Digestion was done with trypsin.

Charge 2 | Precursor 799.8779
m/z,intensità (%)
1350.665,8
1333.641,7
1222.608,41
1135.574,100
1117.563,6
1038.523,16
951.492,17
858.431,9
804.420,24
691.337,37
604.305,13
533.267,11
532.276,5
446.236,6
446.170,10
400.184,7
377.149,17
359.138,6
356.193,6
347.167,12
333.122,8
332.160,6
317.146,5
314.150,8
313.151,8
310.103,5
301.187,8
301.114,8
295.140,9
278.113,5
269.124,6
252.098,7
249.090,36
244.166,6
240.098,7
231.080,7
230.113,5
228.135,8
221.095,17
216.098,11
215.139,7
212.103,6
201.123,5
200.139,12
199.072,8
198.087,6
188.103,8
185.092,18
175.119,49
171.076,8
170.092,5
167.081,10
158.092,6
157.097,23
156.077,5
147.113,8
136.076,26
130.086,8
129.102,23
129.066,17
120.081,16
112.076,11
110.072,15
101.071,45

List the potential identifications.
M[+15.9949]TQSPSFLSASVGDR
Confidence in the match: 99%

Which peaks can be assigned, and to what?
{"101.07": "immonium Q", "120.08": "immonium F", "129.10": "internal VG-CO", "157.10": "internal VG", "158.09": "y1-NH3", "175.12": "y1", "185.09": "b2-CH4SO", "188.10": "internal QS-CO", "198.09": "internal QS-H2O", "201.12": "internal LS", "212.10": "internal TQ-H2O", "216.10": "internal QS", "221.10": "a2", "230.11": "internal TQ", "231.08": "b2-H2O", "249.09": "b2", "313.15": "b3-CH4SO", "314.15": "internal PSF-H2O", "317.15": "internal TQS", "332.16": "internal PSF", "347.17": "y3", "359.14": "b3-H2O", "377.15": "b3", "400.18": "b4-CH4SO", "446.17": "b4-H2O", "446.24": "y4", "532.28": "internal PSFLS", "533.27": "y5", "604.31": "y6", "691.34": "y7", "804.42": "y8", "951.49": "y9", "1038.52": "y10", "1117.56": "y11-H2O", "1135.57": "y11", "1222.61": "y12", "1333.64": "y13-NH3", "1350.67": "y13"}

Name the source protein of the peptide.
Ig-like domain-containing protein (A0ABK0LJ33), residues 7 to 21 (other genes whose proteins hold it: 8).

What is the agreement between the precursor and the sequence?
m/z calculated: 799.8776. Resulting error: +0.4 ppm.

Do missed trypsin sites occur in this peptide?
Zero missed sites.